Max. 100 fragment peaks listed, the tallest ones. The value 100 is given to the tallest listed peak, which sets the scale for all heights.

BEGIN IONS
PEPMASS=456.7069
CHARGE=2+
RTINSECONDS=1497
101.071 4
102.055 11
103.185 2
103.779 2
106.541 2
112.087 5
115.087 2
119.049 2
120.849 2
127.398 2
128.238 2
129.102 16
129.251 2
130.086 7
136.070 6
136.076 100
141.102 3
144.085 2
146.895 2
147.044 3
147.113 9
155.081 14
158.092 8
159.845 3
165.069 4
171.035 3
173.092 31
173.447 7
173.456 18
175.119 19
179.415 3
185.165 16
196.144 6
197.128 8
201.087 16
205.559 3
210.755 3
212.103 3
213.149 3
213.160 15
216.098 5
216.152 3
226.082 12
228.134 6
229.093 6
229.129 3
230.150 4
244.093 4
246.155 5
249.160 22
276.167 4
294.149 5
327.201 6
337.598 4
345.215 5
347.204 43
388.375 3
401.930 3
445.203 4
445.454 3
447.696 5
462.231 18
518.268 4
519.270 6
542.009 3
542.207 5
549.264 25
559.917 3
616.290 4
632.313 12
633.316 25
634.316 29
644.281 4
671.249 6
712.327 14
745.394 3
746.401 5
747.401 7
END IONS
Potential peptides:
1) AEYSN(+0.98)TAR: secure
Formula: C37H57N11O16 | Monoisotopic mass: 911.3985 Da | Backbone bonds with an ion: 6 of 7 | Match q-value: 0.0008 | Protein match: Asparagine--tRNA ligase (asnS, Q8RH70) | Position in protein: 230-237 | Taxon: Fusobacterium nucleatum | Neutral mass: 911.399 Da
Matched peaks: 175.119 -> y1, 246.155 -> y2, 347.204 -> y3, 462.231 -> y4, 549.264 -> y5, 712.327 -> y6, 201.087 -> b2, 158.092 -> y1-NH3, 229.129 -> y2-NH3, 445.203 -> y4-NH3, 173.092 -> a2, 102.055 -> E immonium, 112.087 -> R-NH3 immonium, 136.076 -> Y immonium

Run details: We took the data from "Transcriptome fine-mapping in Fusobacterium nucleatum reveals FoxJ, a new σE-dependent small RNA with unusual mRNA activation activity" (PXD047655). Sample from Fusobacterium nucleatum subsp. nucleatum ATCC 23726. Sample details: strain: ATCC 23726; material: cells; genome: NZ_CP028109.1. Digestion enzyme: trypsin. Instrument and fragmentation method: Orbitrap Fusion, HCD.